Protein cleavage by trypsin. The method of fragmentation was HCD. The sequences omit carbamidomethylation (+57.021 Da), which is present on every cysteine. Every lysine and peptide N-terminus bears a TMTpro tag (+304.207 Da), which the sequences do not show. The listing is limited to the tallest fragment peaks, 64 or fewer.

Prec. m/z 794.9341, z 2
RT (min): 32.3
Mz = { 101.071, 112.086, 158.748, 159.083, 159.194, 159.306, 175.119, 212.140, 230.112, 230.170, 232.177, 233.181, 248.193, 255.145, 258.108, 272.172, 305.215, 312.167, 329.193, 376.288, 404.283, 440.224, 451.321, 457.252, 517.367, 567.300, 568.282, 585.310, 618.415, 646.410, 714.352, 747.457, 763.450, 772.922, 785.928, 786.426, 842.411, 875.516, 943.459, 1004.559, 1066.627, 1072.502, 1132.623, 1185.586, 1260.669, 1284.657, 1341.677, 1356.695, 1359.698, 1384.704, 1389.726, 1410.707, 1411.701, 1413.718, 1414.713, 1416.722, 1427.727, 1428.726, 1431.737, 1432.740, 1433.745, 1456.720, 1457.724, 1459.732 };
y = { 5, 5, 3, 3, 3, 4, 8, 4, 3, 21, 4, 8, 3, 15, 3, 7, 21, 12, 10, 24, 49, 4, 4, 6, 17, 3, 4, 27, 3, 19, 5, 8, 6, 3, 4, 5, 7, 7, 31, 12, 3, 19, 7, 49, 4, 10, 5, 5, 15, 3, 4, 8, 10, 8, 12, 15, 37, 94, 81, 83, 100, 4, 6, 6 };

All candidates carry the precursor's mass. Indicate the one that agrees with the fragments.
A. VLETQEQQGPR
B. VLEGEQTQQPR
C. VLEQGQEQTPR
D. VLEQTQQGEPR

A - VLETQEQQGPR. The b and y ions that match come to 18 for A, 8 for B, 8 for C and 10 for D.

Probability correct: 0.99
Annotated peaks:
175.12,y1
272.17,y2
329.19,y3
457.25,y4
585.31,y5
714.35,y6
842.41,y7
943.46,y8
1072.50,y9
1185.59,y10
404.28,b1
517.37,b2
646.41,b3
747.46,b4
875.52,b5
1004.56,b6
1132.62,b7
1260.67,b8
255.15,y2-NH3
312.17,y3-NH3
440.22,y4-NH3
568.28,y5-NH3
376.29,a1
618.42,a3
785.93,prec-H2O++
786.43,prec-NH3++
101.07,immonium Q
112.09,immonium R-NH3
305.22,intact tag